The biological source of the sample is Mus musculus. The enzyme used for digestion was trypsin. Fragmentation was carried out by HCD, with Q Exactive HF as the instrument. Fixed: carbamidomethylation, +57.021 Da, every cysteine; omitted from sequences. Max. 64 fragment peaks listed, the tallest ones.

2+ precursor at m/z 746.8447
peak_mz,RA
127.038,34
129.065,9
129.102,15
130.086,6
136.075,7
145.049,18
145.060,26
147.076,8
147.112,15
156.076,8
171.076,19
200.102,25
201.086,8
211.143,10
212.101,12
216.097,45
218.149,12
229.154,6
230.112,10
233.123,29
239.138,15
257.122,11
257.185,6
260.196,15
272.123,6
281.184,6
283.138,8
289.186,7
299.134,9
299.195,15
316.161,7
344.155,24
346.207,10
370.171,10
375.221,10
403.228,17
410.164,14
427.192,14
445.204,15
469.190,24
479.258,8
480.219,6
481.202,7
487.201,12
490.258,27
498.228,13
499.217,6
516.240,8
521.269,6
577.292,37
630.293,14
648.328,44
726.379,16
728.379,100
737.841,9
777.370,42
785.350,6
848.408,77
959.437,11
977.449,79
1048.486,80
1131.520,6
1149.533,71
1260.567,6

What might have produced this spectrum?
SGAQTAEAEASSGGAAK
Confidence: very strong
Alternative assignments: none

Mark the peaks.
147.112	y1+
218.149	y2+
289.186	y3+
346.207	y4+
403.228	y5+
490.258	y6+
577.292	y7+
648.328	y8+
777.370	y9+
848.408	y10+
977.449	y11+
1048.486	y12+
1149.533	y13+
145.060	b2+
216.097	b3+
344.155	b4+
445.204	b5+
516.240	b6+
129.102	y1-H2O+
130.086	y1-NH3+
959.437	y11-H2O+
480.219	y11-H2O++
1131.520	y13-H2O+
1260.567	y14-NH3+
630.293	y14-H2O++
427.192	b5-H2O+
498.228	b6-H2O+
499.217	b6-NH3+
316.161	a4+
737.841	p-H2O++
129.065	int(GA)
200.102	int(AQ)
201.086	int(AE)
212.101	int(QT-H2O)
230.112	int(QT)
257.122	int(GAQ)
272.123	int(AEA)

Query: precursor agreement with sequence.
We calculate m/z 746.8473, so the error is -3.5 ppm.

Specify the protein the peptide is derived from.
Myosin-2 (Myh2, G3UW82), residues 625 to 641.